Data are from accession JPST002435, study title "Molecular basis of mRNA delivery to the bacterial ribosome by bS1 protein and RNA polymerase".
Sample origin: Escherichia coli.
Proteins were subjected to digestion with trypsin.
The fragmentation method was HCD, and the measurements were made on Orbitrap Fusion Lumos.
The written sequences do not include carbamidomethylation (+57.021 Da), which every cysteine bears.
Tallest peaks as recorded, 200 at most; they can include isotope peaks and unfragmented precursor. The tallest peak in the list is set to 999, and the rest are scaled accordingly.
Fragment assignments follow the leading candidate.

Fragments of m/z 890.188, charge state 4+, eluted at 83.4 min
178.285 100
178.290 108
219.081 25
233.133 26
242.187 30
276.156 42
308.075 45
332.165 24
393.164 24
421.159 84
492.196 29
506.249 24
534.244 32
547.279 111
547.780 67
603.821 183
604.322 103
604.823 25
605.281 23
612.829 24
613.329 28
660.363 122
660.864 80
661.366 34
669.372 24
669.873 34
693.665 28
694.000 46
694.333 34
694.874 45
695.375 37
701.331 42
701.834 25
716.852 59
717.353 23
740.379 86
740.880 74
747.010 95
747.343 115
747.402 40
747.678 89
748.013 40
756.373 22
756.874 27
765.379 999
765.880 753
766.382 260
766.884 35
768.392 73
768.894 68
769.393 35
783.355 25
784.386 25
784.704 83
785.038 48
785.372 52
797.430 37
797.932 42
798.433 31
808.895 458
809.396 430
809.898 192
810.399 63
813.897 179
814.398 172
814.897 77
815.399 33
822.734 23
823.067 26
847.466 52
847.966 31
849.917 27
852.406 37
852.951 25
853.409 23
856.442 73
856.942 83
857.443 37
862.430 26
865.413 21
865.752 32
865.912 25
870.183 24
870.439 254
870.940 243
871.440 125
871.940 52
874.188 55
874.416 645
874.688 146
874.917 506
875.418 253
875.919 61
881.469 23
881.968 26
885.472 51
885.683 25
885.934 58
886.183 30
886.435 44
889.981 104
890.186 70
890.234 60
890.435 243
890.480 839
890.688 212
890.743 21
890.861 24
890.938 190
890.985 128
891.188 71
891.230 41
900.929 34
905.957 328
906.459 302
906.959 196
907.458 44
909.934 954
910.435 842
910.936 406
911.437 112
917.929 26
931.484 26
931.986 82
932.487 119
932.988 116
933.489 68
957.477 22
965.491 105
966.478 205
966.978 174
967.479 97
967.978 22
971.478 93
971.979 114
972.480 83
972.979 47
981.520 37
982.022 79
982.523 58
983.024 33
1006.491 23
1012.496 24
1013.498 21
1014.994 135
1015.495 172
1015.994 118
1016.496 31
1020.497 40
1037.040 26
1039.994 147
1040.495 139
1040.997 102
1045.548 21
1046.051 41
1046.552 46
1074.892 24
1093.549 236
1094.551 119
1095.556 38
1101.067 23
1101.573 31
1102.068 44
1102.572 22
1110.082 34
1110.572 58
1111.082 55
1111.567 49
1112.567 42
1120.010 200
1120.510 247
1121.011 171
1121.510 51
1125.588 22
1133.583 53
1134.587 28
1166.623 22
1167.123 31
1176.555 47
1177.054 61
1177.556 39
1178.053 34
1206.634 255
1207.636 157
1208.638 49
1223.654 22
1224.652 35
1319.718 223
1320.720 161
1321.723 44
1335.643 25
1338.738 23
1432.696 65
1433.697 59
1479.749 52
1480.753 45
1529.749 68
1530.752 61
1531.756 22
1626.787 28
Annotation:
ion	m/z
y2+ +EK	276.16
y5+ +IRD	660.36
y6+ +S	747.40
y7+ +D	862.43
y9+ +SA	1020.50
y10+ +L	1133.58
y12+ +SD	1335.64
y13+ +P	1432.70
y13++	716.85
y14+ +P	1529.75
y14++	765.38
y15++ +S	808.90
y16++ +M	874.42
y17++ +A	909.93
y18++ +I	966.48
y19++ +M[Oxidation]	1039.99
y19+++	693.67
y20++ +C	1120.01
y20+++	747.01
y21++ +L	1176.56
y21+++	784.70
b7+	852.41
b8+ +L	965.49
b9+ +Q	1093.55
b10+ +I	1206.63
b10++	603.82
b11+ +L	1319.72
b12+ +C	1479.75
b12++	740.38
b13+ +M[Oxidation]	1626.79
b13++	813.90
b14++ +I	870.44
b15++ +A	905.96
b16++ +M	971.48
b17++ +S	1014.99
y14-H2O++	756.37
y16-H2O++	865.41
y17-H2O++	900.93
y18-H2O++	957.48
a2+	219.08
a3+	332.17
p-CH4SO++++	874.19
p-H2O++++	885.68
p-NH3++++	885.93
p++++	890.19
CM[Oxidation] internal	308.08
LCM[Oxidation] internal	421.16
CM[Oxidation]IA internal	492.20
ILCM[Oxidation] internal	534.24
b10++ M+1	604.32
b10++ M+2	604.82
y5+ M+1	661.37
y19+++ M+1	694.00
y19+++ M+2	694.33
y13++ M+1	717.35
b12++ M+1	740.88
y20+++ M+1	747.34
y20+++ M+2	747.68
y20+++ M+3	748.01
y14-H2O++ M+1	756.87
y14++ M+1	765.88
y14++ M+2	766.38
y14++ M+3	766.88
y21+++ M+1	785.04
y21+++ M+2	785.37
y15++ M+1	809.40
y15++ M+2	809.90
y15++ M+3	810.40
b13++ M+1	814.40
b13++ M+2	814.90
b13++ M+3	815.40
b7+ M+1	853.41
y16-H2O++ M+1	865.91
b14++ M+1	870.94
b14++ M+2	871.44
b14++ M+3	871.94
y16++ M+1	874.92
y16++ M+2	875.42
y16++ M+3	875.92
p-NH3++++ M+1	886.18
p-NH3++++ M+2	886.44
p++++ M+1	890.44
p++++ M+2	890.69
p++++ M+3	890.94
b15++ M+1	906.46
b15++ M+2	906.96
b15++ M+3	907.46
y17++ M+1	910.44
y17++ M+2	910.94
y17++ M+3	911.44
y18++ M+1	966.98
y18++ M+2	967.48
y18++ M+3	967.98
b16++ M+1	971.98
b16++ M+2	972.48
b16++ M+3	972.98
b17++ M+1	1015.50
b17++ M+2	1015.99
b17++ M+3	1016.50
y19++ M+1	1040.50
y19++ M+2	1041.00
b9+ M+1	1094.55
b9+ M+2	1095.56
y20++ M+1	1120.51
y20++ M+2	1121.01
y20++ M+3	1121.51
y10+ M+1	1134.59
y21++ M+1	1177.05
y21++ M+2	1177.56
y21++ M+3	1178.05
b10+ M+1	1207.64
b10+ M+2	1208.64
b11+ M+1	1320.72
b11+ M+2	1321.72
y13+ M+1	1433.70
b12+ M+1	1480.75
y14+ M+1	1530.75
y14+ M+2	1531.76
Top hit: DMIQNHLLQILCM[Oxidation]IAMSPPSDLSADSIRDEK
Probability correct: 0.99
Elemental formula: C149H249N41O51S4; Monoisotopic mass: 3556.7034 Da; Matched intensity: 78%; Bonds covered: 19 of 30; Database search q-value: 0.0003; Order not shown by the fragments: D1-L7, S20-D21, S23-A24, I27-D29, E30-K31